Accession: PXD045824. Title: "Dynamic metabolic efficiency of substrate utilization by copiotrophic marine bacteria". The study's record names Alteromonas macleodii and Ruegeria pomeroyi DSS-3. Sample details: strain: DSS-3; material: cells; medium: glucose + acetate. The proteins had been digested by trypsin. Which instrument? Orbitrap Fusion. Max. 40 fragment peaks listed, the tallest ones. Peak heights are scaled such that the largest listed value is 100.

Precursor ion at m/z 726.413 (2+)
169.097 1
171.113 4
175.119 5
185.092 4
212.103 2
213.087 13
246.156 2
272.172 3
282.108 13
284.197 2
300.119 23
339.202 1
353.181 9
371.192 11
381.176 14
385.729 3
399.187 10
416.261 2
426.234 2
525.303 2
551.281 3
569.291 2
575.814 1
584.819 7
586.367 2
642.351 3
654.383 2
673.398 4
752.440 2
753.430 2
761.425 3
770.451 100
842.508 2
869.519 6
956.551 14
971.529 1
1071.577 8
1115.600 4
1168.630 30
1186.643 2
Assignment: LGIPDSVPSGLAVAR
How sure: 99%
Mods: none
Formula: C64H110N18O20
Calculated monoisotopic mass: 1450.8144 Da
Intensity explained: 85%
Organism: Ruegeria pomeroyi
Measured neutral mass: 1450.811 Da
Stretches of unproven order: L1-G2, G10-L11, A12-V13
Ion assignments: 171.113 -> b2; 175.119 -> y1; 185.092 -> PS internal; 213.087 -> PD internal; 246.156 -> y2; 282.108 -> PDS-H2O internal; 284.197 -> b3; 300.119 -> PDS internal; 371.192 -> SVPS internal; 385.729 -> y8^2; 399.187 -> PDSV internal; 416.261 -> y4; 426.234 -> PSGLA internal; 525.303 -> PSGLAV internal; 575.814 -> y12-H2O^2; 584.819 -> y12^2; 586.367 -> y6; 673.398 -> y7; 752.440 -> y8-H2O; 753.430 -> y8-NH3; 761.425 -> b8-H2O; 770.451 -> y8; 869.519 -> y9; 956.551 -> y10; 1071.577 -> y11; 1168.630 -> y12
Likely co-fragmented peptide: AVPAGSEGALIAELR, 2+, precursor 727.40. Ions: 339.202 -> b4; 842.508 -> y8; 1115.600 -> y11; 1186.643 -> y12